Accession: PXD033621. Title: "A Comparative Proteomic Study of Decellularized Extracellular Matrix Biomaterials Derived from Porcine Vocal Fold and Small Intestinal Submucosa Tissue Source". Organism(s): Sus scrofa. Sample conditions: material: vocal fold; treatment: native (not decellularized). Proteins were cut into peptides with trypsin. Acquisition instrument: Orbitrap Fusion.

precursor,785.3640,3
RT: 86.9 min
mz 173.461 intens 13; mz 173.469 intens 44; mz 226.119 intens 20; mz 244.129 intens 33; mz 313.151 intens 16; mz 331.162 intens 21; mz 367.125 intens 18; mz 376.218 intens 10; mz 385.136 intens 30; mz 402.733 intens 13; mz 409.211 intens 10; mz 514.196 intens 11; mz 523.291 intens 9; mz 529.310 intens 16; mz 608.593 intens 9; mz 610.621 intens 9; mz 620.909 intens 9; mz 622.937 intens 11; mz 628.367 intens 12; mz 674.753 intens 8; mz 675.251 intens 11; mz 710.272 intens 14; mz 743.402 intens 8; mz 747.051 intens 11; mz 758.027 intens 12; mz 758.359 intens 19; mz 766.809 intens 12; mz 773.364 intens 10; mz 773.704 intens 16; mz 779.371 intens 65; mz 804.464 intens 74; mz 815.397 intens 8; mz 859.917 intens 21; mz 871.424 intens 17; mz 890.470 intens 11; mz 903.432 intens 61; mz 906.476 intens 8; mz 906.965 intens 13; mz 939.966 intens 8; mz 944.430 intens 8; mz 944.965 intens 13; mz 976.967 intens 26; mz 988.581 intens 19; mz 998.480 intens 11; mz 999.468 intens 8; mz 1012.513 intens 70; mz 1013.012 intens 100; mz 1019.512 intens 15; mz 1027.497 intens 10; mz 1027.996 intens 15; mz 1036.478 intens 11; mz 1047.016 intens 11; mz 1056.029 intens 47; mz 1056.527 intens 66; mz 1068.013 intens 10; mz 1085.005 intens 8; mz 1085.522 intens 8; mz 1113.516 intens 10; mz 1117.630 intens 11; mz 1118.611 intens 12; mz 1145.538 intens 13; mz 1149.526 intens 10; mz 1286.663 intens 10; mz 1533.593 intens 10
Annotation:
* 376.218 = y3 +TQK
* 523.291 = y4 +F
* 804.464 = y7 +PLA
* 402.733 = y7++
* 988.581 = y9 +AL
* 1117.630 = y10 +E
* 859.917 = y15++
* 903.432 = y16++ +S
* 976.967 = y17++ +F
* 1027.497 = y18++ +T
* 1085.005 = y19++ +D
* 1113.516 = y20++ +G
* 944.965 = y17-CH4SO++
* 385.136 = b4-NH3
* 674.753 = b12-H2O++
* 675.251 = b12-NH3++
* 710.272 = b13-H2O++
* 1533.593 = b14-NH3
* 766.809 = b14-H2O++
* 779.371 = parent-H2O+++
* 1027.996 = y18++ M+1
Call: QGDTFSC(+58.01)M(+15.99)VGHEALPLAFTQK
Conf.: near certain
Alternatives: none close
Modifications: carboxymethylation on C7 and oxidation on M8
Chemical formula: C102H156N26O34S2
Error: -0.7 ppm
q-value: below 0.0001